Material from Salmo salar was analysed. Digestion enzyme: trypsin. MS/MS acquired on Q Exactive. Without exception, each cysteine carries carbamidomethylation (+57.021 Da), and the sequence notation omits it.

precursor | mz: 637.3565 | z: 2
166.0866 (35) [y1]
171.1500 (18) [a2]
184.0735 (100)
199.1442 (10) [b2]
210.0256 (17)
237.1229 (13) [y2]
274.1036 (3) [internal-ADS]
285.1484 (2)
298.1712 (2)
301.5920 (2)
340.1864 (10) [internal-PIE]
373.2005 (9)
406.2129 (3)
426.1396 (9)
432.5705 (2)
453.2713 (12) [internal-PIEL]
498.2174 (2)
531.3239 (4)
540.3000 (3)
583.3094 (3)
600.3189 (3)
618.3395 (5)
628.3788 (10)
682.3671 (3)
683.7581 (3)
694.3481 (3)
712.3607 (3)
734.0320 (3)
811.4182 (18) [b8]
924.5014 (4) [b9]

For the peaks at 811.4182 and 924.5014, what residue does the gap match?
Observed difference: 113.0832. Matching residue: leucine or isoleucine (L/I). Residue mass: 113.0841.

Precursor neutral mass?
1272.698 Da, where the mass equals 2 times (m/z − 1.00728).

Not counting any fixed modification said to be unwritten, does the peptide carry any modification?
The answer is no.

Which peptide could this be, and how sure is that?
VVADSPIELLAF (prob. 99%)

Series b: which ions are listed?
b2, b8 and b9.

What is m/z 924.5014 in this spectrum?
The signal at m/z 924.5014 is annotated b9: the first 9 residues (VVADSPIEL), charge 1+.

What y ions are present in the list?
y1 and y2.